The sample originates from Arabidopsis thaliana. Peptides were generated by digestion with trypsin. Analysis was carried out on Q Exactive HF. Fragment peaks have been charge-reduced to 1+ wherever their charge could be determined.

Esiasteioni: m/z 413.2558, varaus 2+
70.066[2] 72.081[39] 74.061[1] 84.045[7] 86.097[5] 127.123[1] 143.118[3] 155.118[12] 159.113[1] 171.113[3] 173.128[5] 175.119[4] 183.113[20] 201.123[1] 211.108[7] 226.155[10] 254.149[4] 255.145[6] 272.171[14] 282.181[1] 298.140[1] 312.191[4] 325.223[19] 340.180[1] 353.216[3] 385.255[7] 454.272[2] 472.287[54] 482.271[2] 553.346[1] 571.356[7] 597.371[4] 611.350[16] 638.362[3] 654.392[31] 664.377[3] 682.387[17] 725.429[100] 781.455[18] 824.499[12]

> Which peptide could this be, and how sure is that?
1. QVRGLPR (confidence 0.90)

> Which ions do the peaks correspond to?
70.066 is imm P; 72.081 is imm V; 84.045 is imm Q-NH3; 86.097 is imm L/I; 175.119 is y1; 211.108 is b2-NH3; 255.145 is y2-NH3; 272.171 is y2; 385.255 is y3

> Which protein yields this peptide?
(thale cress) hypothetical protein (AT9943_LOCUS16294, A0A7G2F1E4), residues 205 to 211 (other genes whose proteins hold it: 2).

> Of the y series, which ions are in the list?
y1, y2 and y3.